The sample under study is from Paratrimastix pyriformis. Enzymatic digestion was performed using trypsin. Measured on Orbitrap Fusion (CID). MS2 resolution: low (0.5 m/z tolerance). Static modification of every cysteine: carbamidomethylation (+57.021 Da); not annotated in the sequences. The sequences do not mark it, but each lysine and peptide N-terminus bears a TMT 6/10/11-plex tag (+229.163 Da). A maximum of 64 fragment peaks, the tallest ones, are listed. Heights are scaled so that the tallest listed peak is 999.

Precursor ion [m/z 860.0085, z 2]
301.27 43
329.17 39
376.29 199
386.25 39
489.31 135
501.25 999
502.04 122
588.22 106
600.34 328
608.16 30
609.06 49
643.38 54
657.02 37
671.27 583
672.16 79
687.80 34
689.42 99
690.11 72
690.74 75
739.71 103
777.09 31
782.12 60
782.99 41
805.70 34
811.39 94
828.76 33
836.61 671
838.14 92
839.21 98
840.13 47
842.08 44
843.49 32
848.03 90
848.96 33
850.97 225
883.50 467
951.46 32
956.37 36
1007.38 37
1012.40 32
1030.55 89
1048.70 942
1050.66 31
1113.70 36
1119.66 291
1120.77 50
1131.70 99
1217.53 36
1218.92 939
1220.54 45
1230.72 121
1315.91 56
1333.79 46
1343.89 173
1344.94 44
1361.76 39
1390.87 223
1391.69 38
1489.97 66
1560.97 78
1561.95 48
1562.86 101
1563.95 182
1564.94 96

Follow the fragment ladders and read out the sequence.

Precursor: m/z 860.0085; charge: 2+; neutral mass: 1718.002 Da.

y ions read from the C-terminal end; the starting point is water plus a proton (19.018):
y1 376.29: +357.27 = K(+229.16)
y2 489.31: +113.02 = L/I
y3 588.22: +98.91 = V
y4 689.42: +101.20 = T
y5 836.61: +147.19 = F
y6 951.46: +114.85 = D
y7 1048.70: +97.24 = P
y8 1119.66: +70.96 = A
y9 1218.92: +99.26 = V
y10 1333.79: +114.87 = D
y11 1390.87: +57.08 = G
Last y ion to whole peptide (MH+): 328.14 = V with the terminal +229.16

b ions, from the N-terminus, starting at a proton (1.007):
b1 329.17: +328.16 = V with the terminal +229.16
b2 386.25: +57.08 = G
b3 501.25: +115.00 = D
b4 600.34: +99.09 = V
b5 671.27: +70.93 = A
b7 883.50: +212.23 = a mass that would fit D + P, or L/I + V
b8 1030.55: +147.05 = F
b9 1131.70: +101.15 = T
b10 1230.72: +99.02 = V
b11 1343.89: +113.17 = L/I
From the end of the b ladder to the whole peptide (MH+, less water): 357.11 = K(+229.16)

The matched sequence, VGDVAPDFTVLK, has a theoretical mass of 1718.002 Da. These steps cannot tell L from I.

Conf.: secure, 99%
Fragment ions: 501.25 b_3, 1048.70 y_7, 1218.92 y_9, 836.61 y_5, 671.27 b_5, 883.50 b_7, 600.34 b_4, 1119.66 y_8, 850.97 prec-H2O²⁺, 1390.87 y_11, 376.29 y_1, 1343.89 b_11, 489.31 y_2, 1230.72 b_10, 588.22 y_3, 1131.70 b_9, 689.42 y_4, 1030.55 b_8, 672.16 b_5 isotope, 643.38 a_5, 1120.77 y_8 isotope, 1333.79 y_10, 1344.94 b_11 isotope, 301.27 a_1, 386.25 b_2, 329.17 b_1, 1391.69 y_11 isotope, 1113.70 b_9-H2O, 951.46 y_6